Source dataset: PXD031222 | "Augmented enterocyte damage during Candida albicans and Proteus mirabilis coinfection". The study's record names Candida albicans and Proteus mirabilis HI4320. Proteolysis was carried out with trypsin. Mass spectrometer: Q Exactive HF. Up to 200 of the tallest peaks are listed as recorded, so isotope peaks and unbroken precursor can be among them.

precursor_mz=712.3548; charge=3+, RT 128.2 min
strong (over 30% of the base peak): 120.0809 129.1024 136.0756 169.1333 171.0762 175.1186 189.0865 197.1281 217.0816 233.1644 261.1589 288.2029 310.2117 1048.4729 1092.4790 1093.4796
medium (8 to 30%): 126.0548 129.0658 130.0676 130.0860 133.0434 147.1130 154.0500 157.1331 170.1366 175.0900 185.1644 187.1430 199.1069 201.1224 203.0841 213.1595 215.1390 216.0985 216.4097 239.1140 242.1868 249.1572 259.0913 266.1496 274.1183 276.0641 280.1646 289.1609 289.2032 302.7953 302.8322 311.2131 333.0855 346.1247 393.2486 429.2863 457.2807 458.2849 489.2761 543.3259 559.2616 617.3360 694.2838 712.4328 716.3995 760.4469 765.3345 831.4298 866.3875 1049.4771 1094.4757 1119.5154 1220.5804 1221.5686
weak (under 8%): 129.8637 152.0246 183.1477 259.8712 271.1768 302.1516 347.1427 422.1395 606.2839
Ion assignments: y(1) +R 175.1186, y(2) +I 288.2029, y(6) 765.3345, y(7) +T 866.3875, y(9) +PE 1092.4790, y(10) +K 1220.5804, b(2) +SE 217.0816, b(3) +E 346.1247, y(2)-NH3 271.1768, a(2) 189.0865, int PVI 310.2117, int PVIF 457.2807, Imm-F 120.0809, Imm-C(cam) 133.0434, y(2) 13C 289.2032, int PVI 13C 311.2131, y(9) 13C 1093.4796, y(9) 13C2 1094.4757
Leading candidate: SEEPVIFIKPETAMC[+57.0215]DIR, probability 90%
Mass error: -0.6 ppm